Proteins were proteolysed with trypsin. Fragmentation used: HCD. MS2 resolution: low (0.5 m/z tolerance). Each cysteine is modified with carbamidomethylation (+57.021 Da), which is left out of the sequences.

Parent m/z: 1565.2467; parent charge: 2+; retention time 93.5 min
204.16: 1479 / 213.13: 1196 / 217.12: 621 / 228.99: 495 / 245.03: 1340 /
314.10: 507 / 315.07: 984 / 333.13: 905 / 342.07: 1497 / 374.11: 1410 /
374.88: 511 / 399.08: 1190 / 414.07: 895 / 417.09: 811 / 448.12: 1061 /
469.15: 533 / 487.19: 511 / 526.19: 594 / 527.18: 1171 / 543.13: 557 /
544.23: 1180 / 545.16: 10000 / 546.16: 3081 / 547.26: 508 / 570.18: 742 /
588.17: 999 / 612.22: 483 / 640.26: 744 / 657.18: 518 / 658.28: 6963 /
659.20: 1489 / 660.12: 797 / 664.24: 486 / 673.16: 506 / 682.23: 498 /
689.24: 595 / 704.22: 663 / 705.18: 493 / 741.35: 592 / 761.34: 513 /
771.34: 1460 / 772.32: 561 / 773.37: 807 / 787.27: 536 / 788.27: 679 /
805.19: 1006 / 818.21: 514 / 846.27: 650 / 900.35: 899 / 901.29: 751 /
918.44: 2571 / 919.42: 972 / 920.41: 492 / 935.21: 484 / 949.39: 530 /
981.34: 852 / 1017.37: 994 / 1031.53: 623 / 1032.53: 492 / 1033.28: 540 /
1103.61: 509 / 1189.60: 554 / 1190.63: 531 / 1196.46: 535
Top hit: DEELGCTLVELTYTSNDSALFILPDEGK
ID confidence: 99%
Close rivals: none found
Elemental formula: C136H213N31O51S
Calculated monoisotopic mass: 3128.4747 Da
Explained intensity: 67%
Bonds covered: 16 of 27
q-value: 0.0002
Precursor neutral mass: 3128.479 Da
Order taken from the database: D1-E2, L8-V9, E10-D17, S18-A19, G27-K28
Ions assigned: y2 = 204.16 | y3 = 333.13 | y4 = 448.12 | y5 = 545.16 | y6 = 658.28 | y7 = 771.34 | y8 = 918.44 | y9 = 1031.53 | y11 = 1189.60 | b2 = 245.03 | b3 = 374.11 | b4 = 487.19 | b5 = 544.23 | b6 = 704.22 | b7 = 805.19 | b9 = 1017.37 | y3-H2O = 315.07 | y6-H2O = 640.26 | b4-H2O = 469.15 | b5-H2O = 526.19 | b7-H2O = 787.27 | b7-NH3 = 788.27 | b8-H2O = 900.35 | a2 = 217.12 | y5-H2O or b5-NH3 = 527.18 | y5 iso1 = 546.16 | y6 iso1 = 659.20 | y7 iso1 = 772.32 | y8 iso1 = 919.42 | y9 iso1 = 1032.53